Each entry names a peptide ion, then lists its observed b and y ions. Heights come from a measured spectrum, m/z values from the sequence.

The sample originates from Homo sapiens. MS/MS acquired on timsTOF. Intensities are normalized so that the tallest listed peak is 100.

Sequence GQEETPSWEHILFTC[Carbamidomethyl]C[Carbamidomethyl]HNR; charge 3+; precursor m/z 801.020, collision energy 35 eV
444.173 = 71 = b_4+; 545.220 = 6 = b_5+; 554.245 = 100 = y_8++;
586.251 = 38 = y_4+; 908.404 = 31 = b_15++; 928.920 = 35 = y_14++;
979.443 = 64 = y_15++; 1043.965 = 48 = y_16++; 1107.482 = 26 = y_8+;
1108.486 = 35 = y_17++

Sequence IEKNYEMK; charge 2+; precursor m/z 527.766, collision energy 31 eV
243.134 = 31 = b_2+; 371.229 = 23 = b_3+; 407.196 = 26 = y_3+;
570.259 = 26 = y_4+; 684.302 = 69 = y_5+; 777.378 = 100 = b_6+;
812.397 = 43 = y_6+; 908.418 = 10 = b_7+; 941.440 = 23 = y_7+

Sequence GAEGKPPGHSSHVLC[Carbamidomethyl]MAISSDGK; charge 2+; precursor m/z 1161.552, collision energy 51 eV
443.225 = 79 = b_5+; 493.225 = 100 = y_5+; 606.309 = 70 = y_6+;
637.330 = 59 = b_7+; 1142.534 = 80 = b_12+

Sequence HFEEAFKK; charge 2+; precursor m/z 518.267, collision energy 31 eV
422.276 = 100 = y_3+; 493.313 = 69 = y_4+; 543.220 = 67 = b_4+;
614.257 = 81 = b_5+; 751.398 = 47 = y_6+; 761.325 = 61 = b_6+;
898.467 = 56 = y_7+

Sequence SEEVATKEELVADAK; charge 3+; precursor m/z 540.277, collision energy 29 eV
252.145 = 86 = y_5++; 333.177 = 63 = y_3+; 346.124 = 85 = b_3+;
445.193 = 45 = b_4+; 503.282 = 46 = y_5+; 552.301 = 95 = y_10++;
587.819 = 81 = y_11++; 637.354 = 48 = y_12++; 701.875 = 57 = y_13++;
766.396 = 42 = y_14++; 874.415 = 8 = b_8+; 874.452 = 22 = y_8+;
1002.547 = 100 = y_9+; 1003.458 = 64 = b_9+; 1174.631 = 41 = y_11+

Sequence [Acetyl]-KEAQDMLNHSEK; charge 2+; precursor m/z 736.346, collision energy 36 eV
371.193 = 79 = b_3+; 614.278 = 94 = b_5+; 614.289 = 100 = y_5+;
727.373 = 57 = y_6+; 858.403 = 51 = b_7+; 858.414 = 58 = y_7+;
1101.499 = 26 = y_9+

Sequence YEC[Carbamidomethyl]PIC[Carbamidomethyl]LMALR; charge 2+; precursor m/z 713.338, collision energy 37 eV
288.203 = 40 = y_2+; 293.113 = 24 = b_2+; 359.240 = 42 = y_3+;
453.144 = 78 = b_3+; 490.281 = 55 = y_4+; 603.365 = 32 = y_5+;
663.281 = 47 = b_5+; 763.395 = 82 = y_6+; 876.479 = 66 = y_7+;
973.532 = 100 = y_8+; 1133.563 = 22 = y_9+; 1262.605 = 25 = y_10+